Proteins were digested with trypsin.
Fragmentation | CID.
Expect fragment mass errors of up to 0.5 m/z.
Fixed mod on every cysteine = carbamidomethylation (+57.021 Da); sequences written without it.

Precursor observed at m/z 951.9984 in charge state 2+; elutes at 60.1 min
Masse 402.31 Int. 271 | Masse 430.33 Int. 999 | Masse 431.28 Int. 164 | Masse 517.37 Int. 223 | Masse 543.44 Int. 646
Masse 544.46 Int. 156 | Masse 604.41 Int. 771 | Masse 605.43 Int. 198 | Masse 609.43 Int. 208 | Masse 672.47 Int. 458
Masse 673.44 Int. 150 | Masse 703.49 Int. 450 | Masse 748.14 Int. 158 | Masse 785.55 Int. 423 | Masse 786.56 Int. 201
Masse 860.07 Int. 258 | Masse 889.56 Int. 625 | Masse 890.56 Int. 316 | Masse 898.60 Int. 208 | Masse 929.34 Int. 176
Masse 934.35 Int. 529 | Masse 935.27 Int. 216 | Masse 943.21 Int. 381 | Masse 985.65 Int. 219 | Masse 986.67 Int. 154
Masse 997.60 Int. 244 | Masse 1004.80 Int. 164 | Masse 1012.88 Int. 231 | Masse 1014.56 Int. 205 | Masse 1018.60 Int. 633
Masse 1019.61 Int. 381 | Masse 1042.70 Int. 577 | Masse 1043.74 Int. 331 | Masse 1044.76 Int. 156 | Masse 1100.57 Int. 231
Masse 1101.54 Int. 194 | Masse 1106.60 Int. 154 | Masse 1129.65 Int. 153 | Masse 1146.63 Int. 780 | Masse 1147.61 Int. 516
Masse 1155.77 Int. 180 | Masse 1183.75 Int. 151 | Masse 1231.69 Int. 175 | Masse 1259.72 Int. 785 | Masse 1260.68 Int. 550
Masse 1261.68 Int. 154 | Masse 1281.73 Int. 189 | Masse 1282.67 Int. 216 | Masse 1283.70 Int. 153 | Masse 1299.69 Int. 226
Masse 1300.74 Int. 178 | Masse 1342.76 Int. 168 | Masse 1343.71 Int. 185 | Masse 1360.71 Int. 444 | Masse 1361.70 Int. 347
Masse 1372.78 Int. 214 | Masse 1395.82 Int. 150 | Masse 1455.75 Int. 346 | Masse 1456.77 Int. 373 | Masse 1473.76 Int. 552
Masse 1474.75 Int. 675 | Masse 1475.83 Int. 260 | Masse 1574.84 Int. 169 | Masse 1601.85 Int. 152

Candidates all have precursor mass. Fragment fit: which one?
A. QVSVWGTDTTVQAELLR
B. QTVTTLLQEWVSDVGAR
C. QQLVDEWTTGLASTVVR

(B)
Series b and y, matched ions: 1 for A, 14 for B and 3 for C.

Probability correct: 99%
Fragment assignments:
402.31 → y4
430.33 → b4
431.28 → b4 M+1
517.37 → y5
604.41 → y6
605.43 → y6 M+1
703.49 → y7
889.56 → y8
890.56 → y8 M+1
943.21 → prec-H2O(2+)
997.60 → b9-NH3
1014.56 → b9
1018.60 → y9
1019.61 → y9 M+1
1129.65 → y10-NH3
1146.63 → y10
1147.61 → y10 M+1
1183.75 → b10-NH3
1259.72 → y11
1260.68 → y11 M+1
1281.73 → b11-H2O
1282.67 → b11-NH3
1283.70 → b11-NH3 M+1
1299.69 → b11
1300.74 → b11 M+1
1372.78 → y12
1473.76 → y13
1574.84 → y14